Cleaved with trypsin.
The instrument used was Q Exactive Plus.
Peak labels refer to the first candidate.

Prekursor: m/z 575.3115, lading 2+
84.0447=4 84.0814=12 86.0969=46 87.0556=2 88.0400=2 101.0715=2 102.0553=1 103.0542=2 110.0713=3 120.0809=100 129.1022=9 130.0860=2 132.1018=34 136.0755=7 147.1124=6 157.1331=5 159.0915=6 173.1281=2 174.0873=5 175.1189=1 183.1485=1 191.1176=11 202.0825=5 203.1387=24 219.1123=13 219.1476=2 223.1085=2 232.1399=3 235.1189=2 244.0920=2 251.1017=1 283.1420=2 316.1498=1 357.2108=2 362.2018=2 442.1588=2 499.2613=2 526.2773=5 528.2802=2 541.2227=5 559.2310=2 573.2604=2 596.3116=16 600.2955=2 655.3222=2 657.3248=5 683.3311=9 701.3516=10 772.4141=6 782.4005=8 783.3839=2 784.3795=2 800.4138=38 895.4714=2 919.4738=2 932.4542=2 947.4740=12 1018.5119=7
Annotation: Imm-Q-NH3 (84.0447) | Imm-K-NH3 (84.0814) | Imm-L/I (86.0969) | Imm-D (88.0400) | Imm-Q (101.0715) | Imm-F (120.0809) | y1 (132.1018) | internal FA-CO (191.1176) | y2 (203.1387) | internal FA (219.1123) | internal DQ (244.0920) | internal DTV (316.1498) | b3 (357.2108) | b5 (600.2955) | b6-H2O (683.3311) | b6 (701.3516) | a7 (772.4141) | b7-H2O (782.4005) | b7-NH3 (783.3839) | b7 (800.4138) | b8 (947.4740) | b9 (1018.5119)
Ranked matches: {"KLDQDTVFAL": 0.99}
Error: +0.6 ppm; Intensity explained: 74%; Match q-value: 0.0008; Termini: one end was not made by the enzyme